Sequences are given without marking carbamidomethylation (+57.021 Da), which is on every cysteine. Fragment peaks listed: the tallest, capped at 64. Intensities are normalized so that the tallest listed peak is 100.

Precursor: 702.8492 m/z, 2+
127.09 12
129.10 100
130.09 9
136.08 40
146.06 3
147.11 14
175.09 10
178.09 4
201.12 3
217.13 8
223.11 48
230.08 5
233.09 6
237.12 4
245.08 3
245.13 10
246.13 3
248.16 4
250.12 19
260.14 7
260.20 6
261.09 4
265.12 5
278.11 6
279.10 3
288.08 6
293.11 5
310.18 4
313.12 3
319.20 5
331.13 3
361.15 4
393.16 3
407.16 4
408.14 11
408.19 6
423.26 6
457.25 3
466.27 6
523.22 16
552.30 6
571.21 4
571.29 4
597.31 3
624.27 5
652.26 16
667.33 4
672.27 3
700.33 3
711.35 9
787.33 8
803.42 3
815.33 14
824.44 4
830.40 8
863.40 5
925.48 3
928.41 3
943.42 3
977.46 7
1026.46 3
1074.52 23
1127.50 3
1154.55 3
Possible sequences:
* AMKPFYDEYIK: 0.99
Theoretical neutral mass: 1403.6795 Da
Error: +3.1 ppm
Share of listed intensity explained: 53%
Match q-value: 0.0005
Protein match: Sialic acid-binding periplasmic protein SiaP (siaP, D5RBC6)
Neutral mass: 1403.684 Da
Fragment matches: 129.10 (y1-H2O); 130.09 (y1-NH3); 136.08 (immonium Y); 147.11 (y1); 175.09 (a2); 260.20 (y2); 408.14 (internal YDE); 408.19 (internal PFY); 423.26 (y3); 523.22 (internal PFYD); 552.30 (y4); 571.21 (internal YDEY); 652.26 (internal PFYDE); 667.33 (y5); 815.33 (internal PFYDEY); 830.40 (y6); 977.46 (y7); 1074.52 (y8)

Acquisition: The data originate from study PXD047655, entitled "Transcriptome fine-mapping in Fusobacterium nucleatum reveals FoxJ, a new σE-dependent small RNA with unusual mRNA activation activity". Organism(s): Fusobacterium nucleatum subsp. nucleatum ATCC 23726. The sample: strain: ATCC 23726; material: cells; genome: NZ_CP028109.1. Digestion protease: trypsin. The instrument in this experiment was Orbitrap Fusion; ions were fragmented by HCD.